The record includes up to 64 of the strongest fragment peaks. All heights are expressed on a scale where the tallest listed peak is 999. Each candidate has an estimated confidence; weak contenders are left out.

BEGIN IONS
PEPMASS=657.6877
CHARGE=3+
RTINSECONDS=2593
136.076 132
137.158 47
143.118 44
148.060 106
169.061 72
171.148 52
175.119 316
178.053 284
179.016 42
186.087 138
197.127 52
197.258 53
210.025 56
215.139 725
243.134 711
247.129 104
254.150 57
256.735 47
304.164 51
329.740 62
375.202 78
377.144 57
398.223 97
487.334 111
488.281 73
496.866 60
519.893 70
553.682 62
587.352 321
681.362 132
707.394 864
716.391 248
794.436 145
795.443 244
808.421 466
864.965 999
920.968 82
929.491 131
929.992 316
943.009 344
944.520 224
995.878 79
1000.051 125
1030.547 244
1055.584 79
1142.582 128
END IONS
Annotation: y1 = 175.119, y2 = 304.164, y3 = 375.202, y4 = 488.281, y5 = 587.352, y6 = 716.391, y10 = 1030.547, y13++ = 707.394, y15++ = 808.421, y16++ = 864.965, y17++ = 929.491, b2 = 243.134, b11 = 1142.582, y17-NH3++ = 920.968, a2 = 215.139
Proposed peptides:
1. LELSDNRISGGLEVLAER: 99%
PTMs: none
Elemental formula: C83H143N25O30
Precursor error: -1.0 ppm
Intensity explained: 61%
Backbone bonds with an ion: 12 of 17
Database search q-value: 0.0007
Observed mass: 1970.041 Da

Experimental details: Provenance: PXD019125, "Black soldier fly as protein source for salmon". Taxon: Salmo salar. Sample conditions: material: skin mucus; time: 7 weeks of feeding. The peptides result from digestion with trypsin. The fragmentation method was HCD, and the measurements were made on Q Exactive.